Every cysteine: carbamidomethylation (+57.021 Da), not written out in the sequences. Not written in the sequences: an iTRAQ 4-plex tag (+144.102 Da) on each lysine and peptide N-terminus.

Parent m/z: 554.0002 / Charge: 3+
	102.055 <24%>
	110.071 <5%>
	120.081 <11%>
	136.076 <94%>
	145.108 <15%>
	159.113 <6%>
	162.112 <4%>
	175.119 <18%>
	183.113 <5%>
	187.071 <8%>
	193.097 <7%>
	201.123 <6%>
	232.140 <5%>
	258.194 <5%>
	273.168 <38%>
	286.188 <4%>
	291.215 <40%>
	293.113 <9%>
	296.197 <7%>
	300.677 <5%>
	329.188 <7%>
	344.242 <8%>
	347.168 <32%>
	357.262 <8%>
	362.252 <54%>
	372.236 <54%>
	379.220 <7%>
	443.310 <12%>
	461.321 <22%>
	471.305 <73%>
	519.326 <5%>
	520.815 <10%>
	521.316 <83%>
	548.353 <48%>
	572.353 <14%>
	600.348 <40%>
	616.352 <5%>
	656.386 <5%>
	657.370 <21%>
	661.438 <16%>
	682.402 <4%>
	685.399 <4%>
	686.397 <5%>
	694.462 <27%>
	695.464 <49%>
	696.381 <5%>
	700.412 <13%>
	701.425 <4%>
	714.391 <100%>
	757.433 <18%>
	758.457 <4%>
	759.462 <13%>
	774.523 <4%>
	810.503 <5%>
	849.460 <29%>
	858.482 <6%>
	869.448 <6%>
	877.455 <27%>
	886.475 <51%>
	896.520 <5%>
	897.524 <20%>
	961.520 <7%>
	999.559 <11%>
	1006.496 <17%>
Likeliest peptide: LVNTQGELLSVAK
ID confidence: 0.99
Modified residues: only the fixed ones
Calculated monoisotopic mass: 1658.9811 Da
Backbone bonds with an ion: 12 of 12
Protein: Uncharacterized protein C6orf163 homolog (Gm136, Q3V037)
Protein's organism: Mus musculus
Observed mass: 1658.979 Da
Assignments:
102.055	imm(E)
145.108	whole tag
258.194	b1
291.215	y1
344.242	y2-18
357.262	b2
362.252	y2
443.310	a3
461.321	y3
471.305	b3
548.353	y4
572.353	b4
661.438	y5
682.402	b5-18
700.412	b5
757.433	b6
774.523	y6
858.482	a7
869.448	b7-17
886.475	b7
999.559	b8

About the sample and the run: Species of origin: Mus musculus. Sample details: material: sperm; itraq mix: Cmtm4 knockout and wild type. Enzymatic digestion was performed using trypsin. MS/MS acquired on Q Exactive.